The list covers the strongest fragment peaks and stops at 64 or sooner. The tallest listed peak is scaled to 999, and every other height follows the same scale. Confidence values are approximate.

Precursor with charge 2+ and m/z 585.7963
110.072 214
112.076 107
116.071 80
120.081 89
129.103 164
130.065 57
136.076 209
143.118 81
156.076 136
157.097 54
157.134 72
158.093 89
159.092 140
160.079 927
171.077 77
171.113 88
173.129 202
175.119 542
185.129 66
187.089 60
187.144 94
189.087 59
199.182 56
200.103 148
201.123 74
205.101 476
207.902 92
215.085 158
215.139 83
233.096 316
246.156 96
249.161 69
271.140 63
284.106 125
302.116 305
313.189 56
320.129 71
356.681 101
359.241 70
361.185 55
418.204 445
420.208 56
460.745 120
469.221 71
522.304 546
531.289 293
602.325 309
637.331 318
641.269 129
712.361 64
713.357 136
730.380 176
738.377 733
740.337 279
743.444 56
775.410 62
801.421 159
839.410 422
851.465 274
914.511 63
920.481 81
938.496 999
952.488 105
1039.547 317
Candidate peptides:
1) MTSLTDYIAR 99%
Elemental formula: C50H83N13O17S; Calculated monoisotopic mass: 1169.5751 Da; Bond coverage: 9 of 9; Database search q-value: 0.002; Neutral mass: 1169.578 Da; Order not shown by the fragments: none
Fragment ions:
136.076  Imm-Y
157.134  internal IA-CO
158.093  y1-NH3
171.077  internal TS-H2O
173.129  internal SL-CO
175.119  y1
185.129  internal IA
187.144  internal LT-CO
189.087  internal TS
201.123  internal SL
205.101  a2
215.085  b2-H2O
215.139  internal LT
233.096  b2
246.156  y2
302.116  b3-H2O
320.129  b3
359.241  y3
460.745  y8-H2O++
522.304  y4
637.331  y5
738.377  y6
851.465  y7
920.481  y8-H2O
938.496  y8
1039.547  y9

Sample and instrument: Digestion enzyme: trypsin. MS2 spectra: HCD, acquired on Q Exactive.